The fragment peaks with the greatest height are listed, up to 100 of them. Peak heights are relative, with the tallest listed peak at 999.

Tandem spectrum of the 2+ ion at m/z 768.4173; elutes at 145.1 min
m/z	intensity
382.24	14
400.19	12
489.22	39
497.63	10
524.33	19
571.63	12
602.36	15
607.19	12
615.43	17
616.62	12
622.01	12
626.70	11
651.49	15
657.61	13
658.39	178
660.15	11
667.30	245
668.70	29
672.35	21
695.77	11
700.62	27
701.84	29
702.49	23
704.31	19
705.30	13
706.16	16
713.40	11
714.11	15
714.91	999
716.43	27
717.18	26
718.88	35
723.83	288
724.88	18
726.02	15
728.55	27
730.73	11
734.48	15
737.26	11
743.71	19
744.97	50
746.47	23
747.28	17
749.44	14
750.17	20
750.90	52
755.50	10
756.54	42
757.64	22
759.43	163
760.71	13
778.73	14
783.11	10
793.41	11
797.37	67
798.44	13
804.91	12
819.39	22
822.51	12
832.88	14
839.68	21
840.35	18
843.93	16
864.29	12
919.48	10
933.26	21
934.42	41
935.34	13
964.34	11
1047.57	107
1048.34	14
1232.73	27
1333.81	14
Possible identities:
- (+229.16)-SLGNAFDIGQTLA (90%)
Modifications: a TMT 6/10/11-plex tag on the N-terminus | Elemental formula: C65[13C]4H111N16[15N]O22 | Monoisotopic mass: 1534.8194 Da | Bond coverage: 5 of 12 | From protein: methionine--tRNA ligase (PAPYR_783, A0ABQ8UUG6) | Precursor neutral mass: 1534.820 Da | Termini: one end was not made by the enzyme
Matched peaks: y5 = 489.22, b5 = 672.35, b6 = 819.39, b7 = 934.42, b8 = 1047.57, b10 = 1232.73, precursor-H2O++ = 759.43, b7 13C = 935.34

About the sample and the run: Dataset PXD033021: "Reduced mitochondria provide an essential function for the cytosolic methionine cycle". Sample species: Paratrimastix pyriformis. Conditions of this sample: material: cells; tmt channels: differential centrifugation subcellular fractions (LOPIT). Enzyme: trypsin. Fragmentation was carried out by CID, with Orbitrap Fusion as the instrument. Fragment tolerance: 0.5 m/z.